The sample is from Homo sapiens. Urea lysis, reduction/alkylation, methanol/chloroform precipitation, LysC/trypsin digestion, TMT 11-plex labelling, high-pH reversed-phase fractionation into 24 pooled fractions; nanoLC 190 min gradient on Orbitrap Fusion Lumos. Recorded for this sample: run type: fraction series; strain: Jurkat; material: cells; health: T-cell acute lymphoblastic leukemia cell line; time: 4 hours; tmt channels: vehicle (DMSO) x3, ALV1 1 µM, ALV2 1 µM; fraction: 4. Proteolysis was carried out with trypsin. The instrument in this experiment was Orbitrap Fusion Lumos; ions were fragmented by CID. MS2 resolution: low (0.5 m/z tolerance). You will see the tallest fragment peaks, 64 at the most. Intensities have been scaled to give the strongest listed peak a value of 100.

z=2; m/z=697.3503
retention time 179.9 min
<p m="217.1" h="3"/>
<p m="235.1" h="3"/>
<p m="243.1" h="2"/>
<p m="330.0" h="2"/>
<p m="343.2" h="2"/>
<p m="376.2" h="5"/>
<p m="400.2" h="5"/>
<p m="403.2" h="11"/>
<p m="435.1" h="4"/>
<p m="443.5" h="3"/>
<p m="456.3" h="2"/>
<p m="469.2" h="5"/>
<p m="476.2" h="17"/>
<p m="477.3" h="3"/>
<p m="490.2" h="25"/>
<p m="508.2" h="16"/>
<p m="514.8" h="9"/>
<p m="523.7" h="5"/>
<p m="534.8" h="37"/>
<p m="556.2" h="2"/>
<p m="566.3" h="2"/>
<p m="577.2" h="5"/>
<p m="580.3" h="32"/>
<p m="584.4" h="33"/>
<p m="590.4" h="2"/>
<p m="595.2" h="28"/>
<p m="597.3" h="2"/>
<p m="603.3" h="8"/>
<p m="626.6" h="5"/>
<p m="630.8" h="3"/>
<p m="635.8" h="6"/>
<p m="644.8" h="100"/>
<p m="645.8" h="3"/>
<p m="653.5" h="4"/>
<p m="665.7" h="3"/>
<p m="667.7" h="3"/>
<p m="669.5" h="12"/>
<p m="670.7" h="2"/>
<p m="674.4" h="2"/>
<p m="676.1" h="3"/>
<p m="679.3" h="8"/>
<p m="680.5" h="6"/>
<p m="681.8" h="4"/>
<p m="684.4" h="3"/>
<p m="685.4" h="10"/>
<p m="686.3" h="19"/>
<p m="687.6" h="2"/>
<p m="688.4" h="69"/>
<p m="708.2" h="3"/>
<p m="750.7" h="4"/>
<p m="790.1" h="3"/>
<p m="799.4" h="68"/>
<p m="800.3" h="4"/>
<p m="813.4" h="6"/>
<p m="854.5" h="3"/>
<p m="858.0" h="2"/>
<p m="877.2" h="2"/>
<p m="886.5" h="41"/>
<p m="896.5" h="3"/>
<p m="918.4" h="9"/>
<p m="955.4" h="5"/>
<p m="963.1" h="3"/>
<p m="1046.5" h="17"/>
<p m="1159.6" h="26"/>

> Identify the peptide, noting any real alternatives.
(tmt)-DMPLLSC(cam)LES - confident

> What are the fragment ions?
y2-H2O (217.1), y2 (235.1), y3-H2O (330.0), b2 (476.2), b2 isotope (477.3), y4-H2O (490.2), y4 (508.2), y5-H2O (577.2), y5 (595.2), b4 (686.3), precursor-H2O 2+ (688.4), b5 (799.4), b5 isotope (800.3), b6 (886.5), y8 (918.4), b7 (1046.5), b8 (1159.6)